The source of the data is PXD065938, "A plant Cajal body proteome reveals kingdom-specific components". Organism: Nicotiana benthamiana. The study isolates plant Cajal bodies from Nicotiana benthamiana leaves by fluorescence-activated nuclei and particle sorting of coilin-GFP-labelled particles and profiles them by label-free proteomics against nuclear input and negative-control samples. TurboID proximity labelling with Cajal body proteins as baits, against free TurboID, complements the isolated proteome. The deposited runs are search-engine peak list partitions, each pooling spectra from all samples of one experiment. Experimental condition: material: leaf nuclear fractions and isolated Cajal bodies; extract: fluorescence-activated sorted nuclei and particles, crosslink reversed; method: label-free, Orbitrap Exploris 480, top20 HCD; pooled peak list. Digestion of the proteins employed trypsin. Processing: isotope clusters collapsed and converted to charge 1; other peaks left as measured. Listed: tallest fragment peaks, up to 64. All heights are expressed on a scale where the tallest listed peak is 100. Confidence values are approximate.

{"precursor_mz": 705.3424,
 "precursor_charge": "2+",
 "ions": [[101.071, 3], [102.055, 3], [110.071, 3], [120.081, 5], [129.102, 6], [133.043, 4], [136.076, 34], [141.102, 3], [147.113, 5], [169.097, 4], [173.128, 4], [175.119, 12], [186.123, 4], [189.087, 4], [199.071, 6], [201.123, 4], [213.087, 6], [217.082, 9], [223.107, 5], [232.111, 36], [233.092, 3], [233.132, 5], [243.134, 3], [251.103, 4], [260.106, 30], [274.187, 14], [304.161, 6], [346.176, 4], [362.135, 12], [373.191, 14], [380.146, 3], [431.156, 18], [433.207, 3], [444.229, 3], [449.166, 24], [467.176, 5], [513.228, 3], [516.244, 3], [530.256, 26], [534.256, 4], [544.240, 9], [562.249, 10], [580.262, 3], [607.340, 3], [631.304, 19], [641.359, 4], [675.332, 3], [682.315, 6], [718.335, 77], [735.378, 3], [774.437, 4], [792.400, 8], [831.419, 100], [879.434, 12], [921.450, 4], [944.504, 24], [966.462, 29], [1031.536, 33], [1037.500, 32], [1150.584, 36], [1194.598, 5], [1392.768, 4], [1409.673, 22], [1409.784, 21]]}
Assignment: C(cam)VLASSGFQADVR (confidence 0.99)
Mods: carbamidomethylation on C1
Calculated monoisotopic mass: 1408.6769 Da
Mass error: -4.7 ppm
Share of listed intensity explained: 30%
Neutral mass: 1408.670 Da
Peaks accounted for:
y1 175.12
y2 274.19
y6 735.38
y7 792.40
y8 879.43
y9 966.46
y10 1037.50
y11 1150.58
b2 260.11
b3 373.19
b4 444.23
a1 133.04
a2 232.11
immonium Q 101.07
immonium F 120.08